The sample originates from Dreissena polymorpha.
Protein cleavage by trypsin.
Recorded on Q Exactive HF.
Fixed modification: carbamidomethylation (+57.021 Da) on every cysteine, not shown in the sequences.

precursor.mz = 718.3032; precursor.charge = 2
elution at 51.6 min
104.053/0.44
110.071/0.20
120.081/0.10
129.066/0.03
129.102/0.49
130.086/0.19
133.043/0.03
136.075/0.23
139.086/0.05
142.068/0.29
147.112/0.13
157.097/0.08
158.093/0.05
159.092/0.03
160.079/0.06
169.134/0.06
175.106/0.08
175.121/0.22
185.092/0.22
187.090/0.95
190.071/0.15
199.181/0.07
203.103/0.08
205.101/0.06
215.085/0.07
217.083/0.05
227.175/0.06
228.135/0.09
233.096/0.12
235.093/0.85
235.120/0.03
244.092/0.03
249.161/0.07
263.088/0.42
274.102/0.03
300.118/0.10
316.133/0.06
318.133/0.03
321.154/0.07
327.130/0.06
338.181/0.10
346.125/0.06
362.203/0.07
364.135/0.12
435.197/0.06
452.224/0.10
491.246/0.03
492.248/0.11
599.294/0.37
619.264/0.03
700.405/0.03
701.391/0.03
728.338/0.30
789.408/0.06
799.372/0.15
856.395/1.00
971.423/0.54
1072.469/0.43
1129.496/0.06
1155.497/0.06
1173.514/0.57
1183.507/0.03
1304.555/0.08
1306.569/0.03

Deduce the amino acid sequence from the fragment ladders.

The precursor at m/z 718.3032 with charge 2+ has a neutral mass of 1434.592 Da.

We read the y series from the C-terminus, starting from water plus a proton (19.018):
y1 175.121: +156.103 = R
y2 338.181: +163.060 = Y
y3 452.224: +114.043 = N
y4 599.294: +147.070 = F
y5 728.338: +129.044 = E
y6 799.372: +71.034 = A
y7 856.395: +57.023 = G
y8 971.423: +115.028 = D
y9 1072.469: +101.046 = T
y10 1173.514: +101.045 = T
y11 1304.555: +131.041 = M
Between the last y ion and the whole peptide (MH+): 131.04 = M

Starting from a proton (1.007), the b series reads from the N-terminus:
b2 263.088: +262.081 = a gap consistent with D + F, or D + M(+15.99), or M + M
b3 364.135: +101.047 = T

The peptide in the match is MMTTDGAEFNYR, at 1434.591 Da by calculation.

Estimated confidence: 99%
Fragment matches:
m/z 856.395: y7+
m/z 235.093: a2+
m/z 1173.514: y10+
m/z 971.423: y8+
m/z 104.053: imm. M
m/z 1072.469: y9+
m/z 263.088: b2+
m/z 599.294: y4+
m/z 728.338: y5+
m/z 136.075: imm. Y
m/z 175.121: y1+
m/z 185.092: int. TT-H2O
m/z 799.372: y6+
m/z 233.096: int. MT
m/z 364.135: b3+
m/z 120.081: imm. F
m/z 338.181: y2+
m/z 452.224: y3+
m/z 203.103: int. TT
m/z 1304.555: y11+
m/z 175.106: int. TT-CO
m/z 215.085: int. MT-H2O
m/z 321.154: y2-NH3+
m/z 346.125: b3-H2O+
m/z 435.197: y3-NH3+
m/z 1155.497: y10-H2O+
m/z 205.101: int. MT-CO
m/z 158.093: y1-NH3+
m/z 217.083: int. TD
m/z 129.066: int. GA
m/z 244.092: int. DGA
m/z 274.102: int. TDG